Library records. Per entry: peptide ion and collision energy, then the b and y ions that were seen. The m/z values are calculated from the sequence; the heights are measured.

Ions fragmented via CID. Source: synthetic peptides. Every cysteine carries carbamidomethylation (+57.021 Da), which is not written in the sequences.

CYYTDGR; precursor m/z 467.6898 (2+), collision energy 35
175.1190, 1% "y1"; 232.1404, 27% "y2"; 306.1428, 4% "y5 2+"; 324.1013, 31% "b2"; 347.1674, 9% "y3"; 387.6745, 1% "y6 2+"; 448.2150, 30% "y4"; 487.1646, 16% "b3"; 588.2123, 2% "b4"; 611.2784, 100% "y5";
703.2392, 16% "b5"; 760.2607, 1% "b6"; 774.3417, 3% "y6"

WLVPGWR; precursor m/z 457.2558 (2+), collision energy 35
175.1190, 2% "y1"; 258.1399, 1% "y4 2+"; 300.1707, 53% "b2"; 307.6741, 2% "y5 2+"; 361.1983, 1% "y2"; 364.2161, 1% "y6 2+"; 399.2391, 56% "b3"; 418.2197, 2% "y3"; 496.2918, 1% "b4"; 515.2725, 100% "y4";
553.3133, 1% "b5"; 614.3409, 58% "y5"; 727.4250, 3% "y6"; 739.3926, 1% "b6"

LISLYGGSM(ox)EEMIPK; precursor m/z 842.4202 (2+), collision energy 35
244.1656, 14% "y2"; 314.2074, 1% "b3"; 357.2496, 10% "y3"; 427.2915, 7% "b4"; 447.2090, 1% "y7 2+"; 488.2901, 6% "y4"; 590.3548, 15% "b5"; 617.3327, 4% "y5"; 629.2781, 12% "y11 2+"; 647.3763, 8% "b6";
685.8202, 10% "y12 2+"; 704.3978, 4% "b7"; 729.3362, 29% "y13 2+"; 746.3753, 15% "y6"; 785.8782, 8% "y14 2+"; 791.4298, 8% "b8"; 893.4107, 9% "y7"; 938.4652, 3% "b9"; 980.4427, 9% "y8"; 1037.4642, 24% "y9";
1067.5078, 5% "b10"; 1094.4857, 98% "y10"; 1196.5504, 8% "b11"; 1257.5490, 47% "y11"; 1327.5908, 28% "b12"; 1370.6331, 7% "y12"; 1440.6749, 100% "b13"; 1457.6650, 10% "y13"; 1537.7277, 3% "b14"

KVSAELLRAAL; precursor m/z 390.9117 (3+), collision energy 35
132.1019, 15% "y1"; 158.1050, 1% "b3 2+"; 203.1390, 2% "y2"; 228.1707, 2% "b2"; 258.1448, 6% "b5 2+"; 272.1843, 8% "y5 2+"; 274.1761, 2% "y3"; 314.6869, 9% "b6 2+"; 315.2027, 9% "b3"; 328.7263, 14% "y6 2+";
371.2289, 7% "b7 2+"; 386.2398, 1% "b4"; 428.7662, 1% "y8 2+"; 430.2773, 14% "y4"; 449.2794, 12% "b8 2+"; 472.2822, 2% "y9 2+"; 484.7980, 17% "b9 2+"; 515.2824, 16% "b5"; 520.3166, 100% "b10 2+"; 521.8164, 3% "y10 2+";
543.3613, 17% "y5"; 628.3665, 7% "b6"; 656.4454, 4% "y6"; 785.4880, 1% "y7"

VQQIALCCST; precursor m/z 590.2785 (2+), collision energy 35
228.1343, 15% "b2"; 356.1928, 14% "b3"; 367.1282, 7% "y3"; 469.2769, 37% "b4"; 527.1589, 66% "y4"; 540.3140, 42% "b5"; 640.2429, 17% "y5"; 653.3981, 100% "b6"; 711.2800, 22% "y6"; 813.4287, 17% "b7";
824.3641, 8% "y7"; 952.4227, 10% "y8"; 973.4594, 9% "b8"; 1060.4915, 1% "b9"; 1080.4812, 1% "y9"

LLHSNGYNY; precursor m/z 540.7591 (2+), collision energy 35
182.0812, 31% "y1"; 226.1368, 1% "b4 2+"; 227.1754, 1% "b2"; 283.1583, 1% "b5 2+"; 296.1241, 42% "y2"; 364.2343, 8% "b3"; 393.2007, 4% "b7 2+"; 427.6750, 17% "y7 2+"; 450.2221, 100% "b8 2+"; 451.2664, 6% "b4";
459.1874, 7% "y3"; 484.2170, 1% "y8 2+"; 516.2089, 3% "y4"; 565.3093, 6% "b5"; 622.3307, 6% "b6"; 630.2518, 2% "y5"; 717.2839, 6% "y6"; 785.3940, 85% "b7"; 854.3428, 5% "y7"; 899.4370, 85% "b8";
967.4268, 1% "y8"

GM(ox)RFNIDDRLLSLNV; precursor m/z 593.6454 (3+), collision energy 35
205.0641, 1% "b2"; 232.1292, 7% "y2"; 345.2133, 2% "y3"; 361.1653, 1% "b3"; 368.1840, 1% "b6 2+"; 407.7609, 1% "y7 2+"; 425.6974, 2% "b7 2+"; 432.2453, 13% "y4"; 465.2744, 1% "y8 2+"; 483.2109, 1% "b8 2+";
508.2337, 1% "b4"; 522.7878, 2% "y9 2+"; 545.3293, 4% "y5"; 561.2615, 4% "b9 2+"; 579.3299, 4% "y10 2+"; 617.8035, 4% "b10 2+"; 622.2766, 1% "b5"; 636.3513, 1% "y11 2+"; 658.4134, 1% "y6"; 674.3455, 97% "b11 2+";
709.8856, 1% "y12 2+"; 717.8616, 19% "b12 2+"; 735.3607, 1% "b6"; 774.4036, 68% "b13 2+"; 787.9361, 1% "y13 2+"; 814.5145, 1% "y7"; 831.4250, 100% "b14 2+"; 850.3876, 1% "b7"; 861.4538, 1% "y14 2+"; 929.5414, 1% "y8";
965.4146, 1% "b8"; 1044.5684, 1% "y9"; 1121.5156, 1% "b9"

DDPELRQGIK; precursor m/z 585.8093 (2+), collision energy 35
231.0612, 1% "b2"; 260.1969, 1% "y2"; 301.1927, 1% "y5 2+"; 317.2183, 1% "y3"; 328.1139, 1% "b3"; 357.7347, 3% "y6 2+"; 363.6745, 1% "b6 2+"; 427.7038, 1% "b7 2+"; 445.2769, 1% "y4"; 456.2145, 1% "b8 2+";
457.1565, 1% "b4"; 470.7823, 100% "y8 2+"; 512.7565, 1% "b9 2+"; 528.2958, 16% "y9 2+"; 570.2406, 1% "b5"; 601.3780, 2% "y5"; 714.4621, 6% "y6"; 726.3417, 1% "b6"; 843.5047, 2% "y7"; 854.4003, 1% "b7";
911.4218, 1% "b8"; 940.5574, 1% "y8"; 1024.5059, 4% "b9"; 1055.5844, 1% "y9"

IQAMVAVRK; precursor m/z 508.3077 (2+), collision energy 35
147.1128, 3% "y1"; 242.1499, 33% "b2"; 303.2139, 10% "y2"; 313.1870, 19% "b3"; 352.2178, 1% "y6 2+"; 387.7364, 9% "y7 2+"; 402.2823, 11% "y3"; 435.2549, 12% "b8 2+"; 444.2275, 19% "b4"; 451.7657, 20% "y8 2+";
473.3195, 35% "y4"; 543.2960, 4% "b5"; 572.3879, 28% "y5"; 614.3331, 4% "b6"; 703.4283, 45% "y6"; 713.4014, 3% "b7"; 774.4655, 100% "y7"; 869.5026, 13% "b8"; 902.5240, 2% "y8"

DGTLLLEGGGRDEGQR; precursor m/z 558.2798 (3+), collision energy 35
173.0557, 1% "b2"; 175.1190, 1% "y1"; 245.1244, 1% "y4 2+"; 274.1034, 7% "b3"; 302.6379, 1% "y5 2+"; 303.1775, 1% "y2"; 360.1990, 3% "y3"; 380.6884, 1% "y6 2+"; 387.1874, 5% "b4"; 409.1992, 4% "y7 2+";
437.7099, 8% "y8 2+"; 466.2206, 26% "y9 2+"; 489.2416, 5% "y4"; 500.2715, 14% "b5"; 530.7419, 42% "y10 2+"; 535.2855, 14% "b11 2+"; 587.2840, 55% "y11 2+"; 592.7990, 3% "b12 2+"; 604.2686, 7% "y5"; 613.3555, 7% "b6";
643.8260, 100% "y12 2+"; 657.3203, 4% "b13 2+"; 685.8309, 2% "b14 2+"; 700.3680, 46% "y13 2+"; 742.3981, 8% "b7"; 750.8919, 21% "y14 2+"; 760.3696, 1% "y6"; 779.4026, 2% "y15 2+"; 799.4196, 1% "b8"; 817.3911, 1% "y7";
856.4411, 1% "b9"; 874.4126, 1% "y8"; 913.4625, 1% "b10"; 931.4340, 1% "y9"; 1060.4767, 1% "y10"; 1069.5636, 1% "b11"